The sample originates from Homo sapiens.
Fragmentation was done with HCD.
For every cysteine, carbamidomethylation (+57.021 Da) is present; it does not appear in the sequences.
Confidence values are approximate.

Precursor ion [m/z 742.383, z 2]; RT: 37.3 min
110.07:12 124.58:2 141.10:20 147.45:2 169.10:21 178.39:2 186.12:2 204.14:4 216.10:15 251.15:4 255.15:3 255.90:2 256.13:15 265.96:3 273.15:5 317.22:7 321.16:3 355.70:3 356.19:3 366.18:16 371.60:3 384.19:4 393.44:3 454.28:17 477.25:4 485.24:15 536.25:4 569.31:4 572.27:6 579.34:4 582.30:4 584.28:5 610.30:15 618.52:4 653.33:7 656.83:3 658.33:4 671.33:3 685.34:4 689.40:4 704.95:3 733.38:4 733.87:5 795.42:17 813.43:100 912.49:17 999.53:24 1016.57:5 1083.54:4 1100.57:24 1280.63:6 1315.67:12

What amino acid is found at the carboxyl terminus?
Lysine (K).

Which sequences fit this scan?
PASQTSVPFDHLGK
Est. probability: 0.99
Competing matches: none close

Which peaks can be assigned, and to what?
110.07 -> imm H, 141.10 -> a2, 169.10 -> b2, 186.12 -> y2-18, 204.14 -> y2, 216.10 -> int(SQ), 251.15 -> int(HL), 256.13 -> b3, 317.22 -> y3, 356.19 -> a4, 366.18 -> b4-18, 384.19 -> b4, 454.28 -> y4, 485.24 -> b5, 569.31 -> y5, 572.27 -> b6, 584.28 -> b11^2+, 610.30 -> int(PFDHL), 653.33 -> b7-18, 658.33 -> y12^2+, 671.33 -> b7, 685.34 -> y13-17^2+, 733.38 -> parent-18^2+, 733.87 -> parent-17^2+, 795.42 -> y7-18, 813.43 -> y7, 912.49 -> y8, 999.53 -> y9, 1083.54 -> y10-17, 1100.57 -> y10, 1280.63 -> b12, 1315.67 -> y12